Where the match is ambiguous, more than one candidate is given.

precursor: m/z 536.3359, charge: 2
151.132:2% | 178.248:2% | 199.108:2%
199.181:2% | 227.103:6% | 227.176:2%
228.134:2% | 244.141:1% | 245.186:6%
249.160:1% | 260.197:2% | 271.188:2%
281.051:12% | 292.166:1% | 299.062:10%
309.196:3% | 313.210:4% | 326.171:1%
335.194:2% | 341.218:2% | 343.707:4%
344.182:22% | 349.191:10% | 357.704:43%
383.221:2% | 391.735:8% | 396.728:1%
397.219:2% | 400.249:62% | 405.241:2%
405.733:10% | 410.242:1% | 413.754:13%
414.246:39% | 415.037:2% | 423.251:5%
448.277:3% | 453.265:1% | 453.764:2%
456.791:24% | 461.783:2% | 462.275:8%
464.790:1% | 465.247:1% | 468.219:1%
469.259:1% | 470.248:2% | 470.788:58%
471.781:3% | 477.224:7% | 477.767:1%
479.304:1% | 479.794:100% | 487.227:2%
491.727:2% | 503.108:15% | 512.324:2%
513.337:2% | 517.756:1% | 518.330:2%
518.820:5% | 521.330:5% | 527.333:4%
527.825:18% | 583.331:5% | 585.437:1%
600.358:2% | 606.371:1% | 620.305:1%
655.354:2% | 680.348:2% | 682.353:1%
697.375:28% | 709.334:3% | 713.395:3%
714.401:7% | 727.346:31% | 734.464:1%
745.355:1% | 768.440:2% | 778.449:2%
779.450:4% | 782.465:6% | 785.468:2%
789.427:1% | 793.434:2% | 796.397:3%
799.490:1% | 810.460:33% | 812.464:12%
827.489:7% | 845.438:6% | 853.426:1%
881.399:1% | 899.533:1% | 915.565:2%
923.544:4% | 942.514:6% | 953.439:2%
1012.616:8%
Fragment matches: 227.176 is y2-H2O, 228.134 is internal-IN, 244.141 is b4 2+, 245.186 is y2, 292.166 is b5-NH3 2+, 313.210 is b2, 341.218 is internal-INI, 349.191 is b6-NH3 2+, 357.704 is b6 2+, 405.241 is b7-H2O 2+, 405.733 is b7-NH3 2+, 414.246 is b7 2+, 461.783 is b8-H2O 2+, 462.275 is b8-NH3 2+, 469.259 is b4-H2O, 470.248 is b4-NH3, 470.788 is b8 2+, 527.333 is prec-H2O 2+, 527.825 is prec-NH3 2+, 583.331 is b5-NH3, 600.358 is b5, 697.375 is b6-NH3, 714.401 is b6, 799.490 is a7, 810.460 is b7-NH3, 827.489 is b7, 915.565 is y8, 923.544 is b8-NH3
Candidate: RRSSINILL, 99%
Chemical formula: C46H86N16O13
Theoretical neutral mass: 1070.6560 Da
Explained intensity: 40%
Backbone bonds with an ion: 7 of 8
Species: Homo sapiens
Observed mass: 1070.657 Da
Residues the ladder does not order: none

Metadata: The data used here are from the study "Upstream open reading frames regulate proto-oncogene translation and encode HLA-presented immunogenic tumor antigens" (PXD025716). Species of origin: Homo sapiens. Recorded for this sample: material: CD34-enriched hematopoietic progenitor cells from mobilized blood; clinical group: benign (no hematological malignancy); extract: HLA class I peptides (W6/32 immunoaffinity); method: nano-LC-MS/MS, Orbitrap Fusion Lumos, CID, positive. Digestion enzyme: none used. Fragmentation technique: CID.